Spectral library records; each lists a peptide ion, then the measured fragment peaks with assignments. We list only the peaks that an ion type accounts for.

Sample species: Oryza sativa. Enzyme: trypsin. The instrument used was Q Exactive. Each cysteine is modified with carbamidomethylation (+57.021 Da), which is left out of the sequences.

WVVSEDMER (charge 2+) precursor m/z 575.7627
- 158.0927 ... 111 <y1-NH3>
- 159.0917 ... 498 <imm(W)>
- 175.1185 ... 612 <y1>
- 258.1616 ... 693 <a2>
- 286.1540 ... 188 <b2>
- 435.2013 ... 163 <y3>
- 766.3011 ... 409 <y6>
- 865.3781 ... 999 <y7>
How sure: very high